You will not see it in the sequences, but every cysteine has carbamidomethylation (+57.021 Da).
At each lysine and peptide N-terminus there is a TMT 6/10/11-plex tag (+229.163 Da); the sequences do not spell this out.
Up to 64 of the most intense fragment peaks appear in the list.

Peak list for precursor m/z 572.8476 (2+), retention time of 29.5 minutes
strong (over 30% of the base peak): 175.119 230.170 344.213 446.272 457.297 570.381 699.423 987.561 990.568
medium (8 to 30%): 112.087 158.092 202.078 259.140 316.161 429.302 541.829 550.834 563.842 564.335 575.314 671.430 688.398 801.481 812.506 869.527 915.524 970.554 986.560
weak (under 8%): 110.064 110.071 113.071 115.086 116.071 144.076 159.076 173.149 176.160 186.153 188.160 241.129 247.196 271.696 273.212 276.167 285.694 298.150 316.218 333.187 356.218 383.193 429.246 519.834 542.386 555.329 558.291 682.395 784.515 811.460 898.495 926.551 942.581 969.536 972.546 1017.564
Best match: NLIELGTR
Posterior probability: 99%
Monoisotopic mass: 1143.6815 Da
Share of listed intensity explained: 66%
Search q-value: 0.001
Neutral mass: 1143.681 Da
Fragment matches: 175.12 [y1]; 276.17 [y2]; 333.19 [y3]; 446.27 [y4]; 575.31 [y5]; 688.40 [y6]; 801.48 [y7]; 344.21 [b1]; 457.30 [b2]; 570.38 [b3]; 699.42 [b4]; 812.51 [b5]; 869.53 [b6]; 158.09 [y1-NH3]; 259.14 [y2-NH3]; 316.16 [y3-NH3]; 429.25 [y4-NH3]; 558.29 [y5-NH3]; 682.40 [b4-NH3]; 316.22 [a1]; 429.30 [a2]; 542.39 [a3]; 671.43 [a4]; 784.52 [a5]; 563.84 [parent-H2O²⁺]; 564.34 [parent-NH3²⁺]; 159.08 [GT internal]; 356.22 [LIE internal]; 112.09 [immonium R-NH3]; 230.17 [intact tag]

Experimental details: Biological source: Chryseobacterium sp. P567. Recorded for this sample: strain: WX1; material: cells; time: 24 h; medium: doxycycline degradation medium. The proteins were cleaved with trypsin. These are HCD spectra acquired on Orbitrap Exploris 480.